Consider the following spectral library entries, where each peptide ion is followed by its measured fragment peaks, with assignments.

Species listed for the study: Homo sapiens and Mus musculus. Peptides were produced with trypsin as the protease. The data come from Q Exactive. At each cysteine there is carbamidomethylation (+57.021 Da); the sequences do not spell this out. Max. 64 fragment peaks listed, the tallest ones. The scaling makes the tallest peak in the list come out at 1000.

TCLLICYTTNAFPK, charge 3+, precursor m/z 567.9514
819.455 [1000]  126.092 [897]  136.076 [672](Y immonium)  587.367 [667]  1359.775 [659]  244.166 [562](y2)  1018.598 [551]  1230.741 [499]  1341.768 [470]  905.411 [438]
1131.665 [410]  1314.772 [409]  375.170 [405](b3)  1596.891 [404]  778.409 [396](y7)  488.253 [383](b4)  677.365 [368](y6)  1296.742 [344]  342.177 [314]  175.119 [296]
718.406 [281]  262.086 [275](b2)  120.076 [266]  133.043 [224](C(cam) immonium)  325.150 [213]  401.287 [212]  904.419 [197]  576.318 [186](y5)  941.475 [184](y8)  284.162 [177]
296.198 [173]  1551.873 [167]  201.124 [157]  1401.823 [156]  287.136 [141](internal TNA)  317.176 [139]  387.205 [132](internal CLL)  288.204 [127]  227.176 [123]  459.219 [119]
199.181 [118]  129.102 [118](y1-H2O)  249.160 [114]  1529.883 [114]  391.234 [112](y3)  226.155 [111](y2-H2O)  307.140 [108]  147.113 [106](y1)  228.135 [102]  1370.765 [102]
462.272 [102](y4)  771.452 [96]  1648.896 [95]  1142.664 [93]  308.126 [93]  491.246 [92]  183.113 [90]  794.461 [88]  799.451 [86]  649.885 [86]
601.340 [83](b5)  143.118 [75]  658.883 [73]  274.121 [70]
Certainty: 99%

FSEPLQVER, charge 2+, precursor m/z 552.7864
741.426 [1000](y6)  517.309 [417]  603.321 [347]  175.119 [343](y1)  347.203 [312]  689.373 [226]  345.224 [221]  201.123 [188]  120.076 [185]  870.468 [147](y7)
957.495 [144](y8)  129.103 [139]  217.097 [138](b2-H2O)  531.286 [125](y4)  276.166 [113]  498.342 [105]  126.055 [105]  207.113 [99](a2)  126.091 [94]  183.149 [91]
1005.481 [80]  403.229 [80](y3)  543.273 [78]  693.802 [75]  136.076 [75]  256.130 [74]  317.176 [71]  460.256 [69]  346.139 [68](b3-H2O)  185.165 [67]
175.072 [67]  230.077 [67]  627.769 [64]  317.127 [63]  717.374 [63]  213.160 [61]  235.108 [61](b2)  788.437 [61]  147.076 [60]  304.162 [57](y2)
479.893 [55]  679.270 [55]  329.144 [55]  644.375 [54](y5)  204.087 [54]  199.071 [53]  546.247 [51]  358.215 [50]  315.177 [49]  211.145 [49]
298.140 [47]  789.495 [47]  226.119 [46]  229.118 [45]  575.300 [41]  749.443 [41]  214.119 [41]  232.112 [39]  189.087 [37]  891.431 [37]
147.113 [36]  817.450 [35]  261.127 [34]  778.343 [33]
Certainty: 99%